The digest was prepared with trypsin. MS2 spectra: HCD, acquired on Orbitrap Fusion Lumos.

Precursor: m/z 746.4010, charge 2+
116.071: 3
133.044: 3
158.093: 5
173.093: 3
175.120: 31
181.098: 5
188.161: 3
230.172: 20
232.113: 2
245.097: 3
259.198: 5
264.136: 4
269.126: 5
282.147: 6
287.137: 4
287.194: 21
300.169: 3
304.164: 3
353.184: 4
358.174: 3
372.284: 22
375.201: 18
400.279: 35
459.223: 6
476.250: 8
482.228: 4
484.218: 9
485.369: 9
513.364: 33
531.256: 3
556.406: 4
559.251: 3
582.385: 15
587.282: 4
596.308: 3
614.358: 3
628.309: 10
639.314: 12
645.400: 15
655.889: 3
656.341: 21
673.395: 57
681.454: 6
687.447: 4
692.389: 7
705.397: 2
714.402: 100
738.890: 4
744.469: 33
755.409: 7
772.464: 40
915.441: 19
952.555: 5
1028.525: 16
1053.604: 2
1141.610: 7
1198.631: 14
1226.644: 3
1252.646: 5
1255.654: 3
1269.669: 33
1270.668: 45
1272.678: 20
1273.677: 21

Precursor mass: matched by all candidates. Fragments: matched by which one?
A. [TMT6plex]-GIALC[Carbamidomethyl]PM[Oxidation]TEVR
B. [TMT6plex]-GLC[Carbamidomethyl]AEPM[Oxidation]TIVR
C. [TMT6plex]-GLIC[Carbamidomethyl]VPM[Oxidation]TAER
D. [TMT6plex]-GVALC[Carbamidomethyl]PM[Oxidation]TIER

Result: C, [TMT6plex]-GLIC[Carbamidomethyl]VPM[Oxidation]TAER.

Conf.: near certain, 99%
Assignments: 175.120: y1, 304.164: y2, 375.201: y3, 476.250: y4, 287.194: b1, 400.279: b2, 513.364: b3, 673.395: b4, 772.464: b5, 158.093: y1-17, 287.137: y2-17, 358.174: y3-17, 459.223: y4-17, 656.341: y6-64, 755.409: y7-64, 915.441: y8-64, 1028.525: y9-64, 1141.610: y10-64, 952.555: b7-64, 1053.604: b8-64, 259.198: a1, 372.284: a2, 485.369: a3, 645.400: a4, 744.469: a5, 714.402: precursor-64^2, 133.044: C(cam) immonium, 230.172: cleaved tag